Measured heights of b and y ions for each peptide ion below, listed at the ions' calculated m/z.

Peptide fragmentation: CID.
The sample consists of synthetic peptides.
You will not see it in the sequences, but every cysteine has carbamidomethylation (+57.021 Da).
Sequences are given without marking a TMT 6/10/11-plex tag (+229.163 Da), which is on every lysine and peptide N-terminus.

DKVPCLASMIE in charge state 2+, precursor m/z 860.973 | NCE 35
345.197; 7 "b1"
529.807; 10 "b5++"
586.349; 15 "b6++"
621.868; 30 "b7++"
665.384; 86 "b8++"
702.455; 7 "b2"
730.904; 100 "b9++"
787.446; 70 "b10++"
801.523; 27 "b3"
823.369; 2 "y7"
920.422; 10 "y8"
1019.490; 1 "y9"
1058.607; 2 "b5"
1171.691; 4 "b6"
1242.728; 5 "b7"
1329.760; 2 "b8"
1376.748; 7 "y10"
1460.801; 2 "b9"

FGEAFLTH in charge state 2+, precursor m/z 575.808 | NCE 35
257.124; 20 "y2"
370.208; 5 "y3"
377.239; 3 "b1"
434.260; 1 "b2"
517.277; 3 "y4"
563.303; 10 "b3"
588.314; 5 "y5"
634.340; 13 "b4"
774.378; 2 "y7"
781.408; 36 "b5"
894.492; 66 "b6"
995.540; 100 "b7"

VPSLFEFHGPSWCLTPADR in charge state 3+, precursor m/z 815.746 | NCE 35
329.239; 18 "b1"
336.687; 1 "y6++"
416.703; 1 "y7++"
426.291; 2 "b2"
458.236; 32 "y4"
509.742; 2 "y8++"
513.323; 4 "b3"
553.258; 1 "y9++"
559.283; 15 "y5"
593.827; 21 "b8++"
601.785; 8 "y10++"
622.337; 62 "b9++"
626.407; 22 "b4"
630.296; 7 "y11++"
670.864; 5 "b10++"
672.367; 16 "y6"
698.825; 21 "y12++"
714.380; 4 "b11++"
772.359; 43 "y13++"
773.476; 28 "b5"
807.419; 13 "b12++"
832.398; 38 "y7"
836.880; 10 "y14++"
887.435; 12 "b13++"
902.518; 79 "b6"
943.977; 11 "b14++"
966.957; 4 "y16++"
994.501; 21 "b15++"
1010.473; 2 "y17++"
1018.477; 15 "y8"
1049.587; 82 "b7"
1058.999; 74 "y18++"
1105.510; 6 "y9"
1136.059; 48 "b18++"
1186.646; 20 "b8"
1202.562; 73 "y10"
1243.667; 11 "b9"
1259.584; 100 "y11"
1396.643; 11 "y12"

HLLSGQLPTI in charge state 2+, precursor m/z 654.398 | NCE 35
233.150; 3 "y2"
330.202; 36 "y3"
367.229; 1 "b1"
433.258; 11 "b6++"
443.286; 6 "y4"
480.313; 2 "b2"
489.800; 23 "b7++"
538.327; 6 "b8++"
571.345; 2 "y5"
588.851; 25 "b9++"
593.397; 5 "b3"
628.366; 2 "y6"
680.429; 2 "b4"
715.398; 2 "y7"
737.451; 4 "b5"
828.483; 1 "y8"
865.509; 12 "b6"
978.593; 100 "b7"

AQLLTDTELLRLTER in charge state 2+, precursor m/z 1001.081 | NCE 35
301.207; 3 "b1"
405.209; 1 "y3"
429.266; 16 "b2"
515.306; 2 "y8++"
518.293; 5 "y4"
542.350; 18 "b3"
565.830; 3 "y9++"
655.434; 17 "b4"
674.394; 2 "y5"
742.438; 4 "b11++"
756.482; 8 "b5"
786.951; 2 "y13++"
787.478; 4 "y6"
849.504; 5 "b13++"
850.981; 1 "y14++"
871.509; 100 "b6"
900.562; 18 "y7"
914.025; 18 "b14++"
1029.605; 2 "y8"
1101.599; 13 "b8"
1130.653; 56 "y9"
1214.683; 5 "b9"
1245.680; 3 "y10"
1327.767; 4 "b10"
1346.727; 2 "y11"
1459.812; 1 "y12"
1483.868; 3 "b11"
1827.042; 8 "b14"

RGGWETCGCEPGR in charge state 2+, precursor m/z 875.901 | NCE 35
329.193; 76 "y3"
386.271; 11 "b1"
418.163; 4 "y7++"
443.293; 3 "b2"
458.236; 4 "y4"
500.314; 3 "b3"
538.761; 3 "b7++"
567.272; 3 "b8++"
618.266; 7 "y5"
626.248; 1 "y10++"
647.287; 15 "b9++"
654.758; 1 "y11++"
675.288; 15 "y6"
683.269; 3 "y12++"
686.394; 14 "b4"
711.808; 34 "b10++"
760.335; 25 "b11++"
788.845; 39 "b12++"
815.436; 56 "b5"
835.319; 51 "y7"
916.484; 3 "b6"
936.366; 58 "y8"
1065.409; 7 "y9"
1076.515; 3 "b7"
1133.536; 7 "b8"
1251.488; 4 "y10"
1293.567; 7 "b9"
1308.510; 7 "y11"
1365.531; 44 "y12"
1422.609; 100 "b10"
1576.683; 15 "b12"

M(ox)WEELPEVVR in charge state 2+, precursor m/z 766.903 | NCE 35
274.187; 1 "y2"
356.721; 2 "y6++"
373.256; 31 "y3"
377.206; 19 "b1"
485.764; 1 "y8++"
502.298; 2 "y4"
563.285; 6 "b2"
578.803; 1 "y9++"
599.351; 28 "y5"
692.328; 23 "b3"
712.435; 100 "y6"
821.370; 37 "b4"
841.478; 32 "y7"
934.454; 39 "b5"
970.520; 16 "y8"
1031.507; 1 "b6"
1156.600; 50 "y9"
1160.550; 22 "b7"
1259.618; 9 "b8"
1358.686; 17 "b9"

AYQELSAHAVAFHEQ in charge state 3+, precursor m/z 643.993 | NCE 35
276.119; 2 "y2"
301.207; 5 "b1"
413.178; 10 "y3"
464.271; 5 "b2"
469.728; 19 "y8++"
505.246; 10 "y9++"
548.762; 10 "y10++"
560.246; 7 "y4"
565.296; 29 "b8++"
592.329; 17 "b3"
600.814; 100 "b9++"
605.304; 14 "y11++"
631.283; 19 "y5"
650.348; 24 "b10++"
685.867; 67 "b11++"
721.372; 33 "b4"
730.352; 26 "y6"
759.401; 60 "b12++"
801.389; 38 "y7"
815.386; 7 "y14++"
827.931; 33 "b13++"
834.456; 10 "b5"
892.452; 36 "b14++"
921.488; 10 "b6"
938.448; 10 "y8"
992.525; 17 "b7"
1009.485; 5 "y9"
1129.584; 5 "b8"

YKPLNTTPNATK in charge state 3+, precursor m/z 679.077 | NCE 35
375.749; 6 "b2++"
376.276; 16 "y1"
380.232; 15 "y5++"
393.234; 3 "b1"
424.276; 1 "b3++"
430.756; 3 "y6++"
477.323; 17 "y2"
480.818; 8 "b4++"
481.279; 4 "y7++"
538.301; 17 "y8++"
548.361; 13 "y3"
588.363; 24 "b6++"
594.843; 5 "y9++"
638.887; 100 "b7++"
643.369; 13 "y10++"
662.403; 16 "y4"
687.413; 1 "b8++"
744.435; 12 "b9++"
750.491; 7 "b2"
759.456; 97 "y5"
779.953; 7 "b10++"
821.998; 6 "y11++"
830.477; 4 "b11++"
847.544; 2 "b3"
860.504; 9 "y6"
960.628; 3 "b4"
961.552; 6 "y7"
1074.671; 3 "b5"
1075.594; 4 "y8"
1175.719; 2 "b6"
1276.767; 13 "b7"
1285.731; 3 "y10"